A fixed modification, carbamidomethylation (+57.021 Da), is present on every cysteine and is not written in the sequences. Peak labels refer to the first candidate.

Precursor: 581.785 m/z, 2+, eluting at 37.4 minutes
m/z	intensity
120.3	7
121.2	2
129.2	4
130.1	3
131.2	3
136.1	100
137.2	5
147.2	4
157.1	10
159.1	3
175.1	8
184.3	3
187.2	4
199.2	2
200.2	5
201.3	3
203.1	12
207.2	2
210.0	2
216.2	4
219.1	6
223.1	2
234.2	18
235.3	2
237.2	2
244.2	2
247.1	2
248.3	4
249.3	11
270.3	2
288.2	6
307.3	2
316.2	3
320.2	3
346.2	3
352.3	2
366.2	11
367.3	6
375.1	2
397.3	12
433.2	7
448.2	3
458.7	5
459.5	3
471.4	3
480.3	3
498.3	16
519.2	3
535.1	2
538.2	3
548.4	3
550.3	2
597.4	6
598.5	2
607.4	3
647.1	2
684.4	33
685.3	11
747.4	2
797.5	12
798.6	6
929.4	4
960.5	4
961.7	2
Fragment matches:
  129.2 y1-H2O+
  136.1 Imm-Y
  147.2 y1+
  175.1 a2+
  203.1 b2+
  216.2 y2-H2O+
  234.2 y2+
  366.2 b3+
  397.3 y3+
  480.3 y4-H2O+
  498.3 y4+
  597.4 y5+
  598.5 y5+ isotope
  684.4 y6+
  685.3 y6+ isotope
  797.5 y7+
  798.6 y7+ isotope
  929.4 b8+
  960.5 y8+
  961.7 y8+ isotope
Proposed peptides:
1) SDYISVTYSK	99%
Chemical formula: C52H79N11O19
Backbone bonds with an ion: 8 of 9
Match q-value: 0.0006

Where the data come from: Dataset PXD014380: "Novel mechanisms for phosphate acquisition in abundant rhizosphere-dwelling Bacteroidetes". The sample material stems from Flavobacterium sp. 316. Experimental condition: strain: DSM2064 (UW101); treatment: phosphate deplete; dose: 50 µM KH2PO4; medium: Minimal A medium with glucose. The peptides come from proteins digested with trypsin. Tandem mass spectra were obtained on Orbitrap Fusion ETD. Fragment m/z values are accurate only to about 0.5.